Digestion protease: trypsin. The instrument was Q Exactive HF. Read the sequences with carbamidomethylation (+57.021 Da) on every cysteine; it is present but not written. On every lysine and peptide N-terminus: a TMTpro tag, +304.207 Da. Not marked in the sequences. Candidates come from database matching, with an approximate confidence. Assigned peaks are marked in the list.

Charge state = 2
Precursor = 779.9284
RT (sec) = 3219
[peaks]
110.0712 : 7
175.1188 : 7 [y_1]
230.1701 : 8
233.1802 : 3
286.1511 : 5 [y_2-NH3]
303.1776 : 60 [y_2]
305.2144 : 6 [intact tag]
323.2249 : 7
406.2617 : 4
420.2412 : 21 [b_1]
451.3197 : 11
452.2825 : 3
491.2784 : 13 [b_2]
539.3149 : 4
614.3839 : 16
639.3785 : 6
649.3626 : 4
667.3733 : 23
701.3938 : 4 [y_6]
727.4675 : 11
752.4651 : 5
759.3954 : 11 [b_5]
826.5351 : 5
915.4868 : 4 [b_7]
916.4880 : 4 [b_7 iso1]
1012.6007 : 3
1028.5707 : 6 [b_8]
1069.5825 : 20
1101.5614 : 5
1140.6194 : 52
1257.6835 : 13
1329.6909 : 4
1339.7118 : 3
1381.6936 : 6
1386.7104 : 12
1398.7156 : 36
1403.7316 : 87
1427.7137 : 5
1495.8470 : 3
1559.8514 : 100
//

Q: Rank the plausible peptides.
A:
1) DAPGNVGLLDQR [99%]